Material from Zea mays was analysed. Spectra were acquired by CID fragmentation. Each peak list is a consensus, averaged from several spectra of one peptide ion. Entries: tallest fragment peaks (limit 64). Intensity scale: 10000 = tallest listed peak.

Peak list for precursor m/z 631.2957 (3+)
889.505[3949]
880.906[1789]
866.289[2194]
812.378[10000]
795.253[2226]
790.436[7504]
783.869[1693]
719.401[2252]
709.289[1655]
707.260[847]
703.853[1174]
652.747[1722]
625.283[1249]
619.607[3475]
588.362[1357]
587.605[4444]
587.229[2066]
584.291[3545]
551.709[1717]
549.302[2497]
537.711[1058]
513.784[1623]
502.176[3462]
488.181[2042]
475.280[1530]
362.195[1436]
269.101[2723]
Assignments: 812.378 is y16(2+) | 790.436 is y8 | 587.605 is y17(3+) | 889.505 is y9 | 502.176 is b9(2+) | 269.101 is b2 | 549.302 is y11(2+) | 719.401 is y7 | 795.253 is b7 | 866.289 is b8 | 587.229 is b11(2+) | 880.906 is y17(2+) | 652.747 is b12(2+) | 551.709 is b10(2+) | 783.869 is y15(2+) | 709.289 is b13(2+) | 513.784 is y10(2+) | 475.280 is y5 | 362.195 is y4 | 588.362 is y6 | 625.283 is p-18(3+) | 703.853 is y14(2+)
Top hit: MHGC[Carbamidomethyl]GHDAHVAMLLGSAK
Estimated confidence: near certain, 99%
Theoretical neutral mass: 1890.8651 Da
Bonds covered: 12 of 17